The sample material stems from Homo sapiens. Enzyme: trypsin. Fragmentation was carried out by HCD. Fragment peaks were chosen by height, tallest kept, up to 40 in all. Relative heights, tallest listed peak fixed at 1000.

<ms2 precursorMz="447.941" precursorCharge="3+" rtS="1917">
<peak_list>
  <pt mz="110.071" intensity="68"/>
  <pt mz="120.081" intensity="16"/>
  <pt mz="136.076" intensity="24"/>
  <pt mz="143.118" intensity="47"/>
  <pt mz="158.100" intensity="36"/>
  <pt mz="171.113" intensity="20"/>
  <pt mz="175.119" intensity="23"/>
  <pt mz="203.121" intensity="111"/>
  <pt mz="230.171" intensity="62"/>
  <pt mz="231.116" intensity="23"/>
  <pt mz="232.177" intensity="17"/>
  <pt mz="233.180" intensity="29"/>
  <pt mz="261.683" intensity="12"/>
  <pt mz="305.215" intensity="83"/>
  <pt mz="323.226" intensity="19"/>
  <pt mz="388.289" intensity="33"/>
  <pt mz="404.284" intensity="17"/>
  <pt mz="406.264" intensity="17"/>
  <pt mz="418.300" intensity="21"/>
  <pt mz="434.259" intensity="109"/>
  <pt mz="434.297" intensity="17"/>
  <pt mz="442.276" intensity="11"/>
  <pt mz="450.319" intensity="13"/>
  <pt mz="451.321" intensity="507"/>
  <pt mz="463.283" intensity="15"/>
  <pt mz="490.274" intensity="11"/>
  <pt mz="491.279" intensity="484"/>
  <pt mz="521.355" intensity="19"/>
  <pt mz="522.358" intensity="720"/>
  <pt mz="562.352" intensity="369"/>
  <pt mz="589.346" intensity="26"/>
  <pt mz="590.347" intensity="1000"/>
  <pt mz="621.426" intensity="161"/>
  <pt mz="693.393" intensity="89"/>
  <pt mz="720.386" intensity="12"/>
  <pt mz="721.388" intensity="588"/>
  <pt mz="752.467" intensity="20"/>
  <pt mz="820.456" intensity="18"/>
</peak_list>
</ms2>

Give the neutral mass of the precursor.
With 1.00728 as the proton mass, (m/z − 1.00728) × 3 = 1340.801 Da.

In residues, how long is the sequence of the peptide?
Residues: 7.

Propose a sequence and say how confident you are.
[+304.2071]-EGVMVAK[+304.2071] (secure)

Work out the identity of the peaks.
| m/z | ion |
|---|---|
| 451.321 | y1 |
| 522.358 | y2 |
| 261.683 | y2++ |
| 621.426 | y3 |
| 752.467 | y4 |
| 434.259 | b1 |
| 491.279 | b2 |
| 590.347 | b3 |
| 721.388 | b4 |
| 820.456 | b5 |
| 434.297 | y1-NH3 |
| 406.264 | a1 |
| 463.283 | a2 |
| 562.352 | a3 |
| 693.393 | a4 |
| 143.118 | VA-CO internal |
| 171.113 | VA internal |
| 203.121 | VM-CO internal |
| 231.116 | VM internal |
| 305.215 | cleaved tag |

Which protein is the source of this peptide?
Plectin (PLEC, Q15149), residues 22 to 28; it is shared, with other genes numbering 2.

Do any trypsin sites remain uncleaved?
None.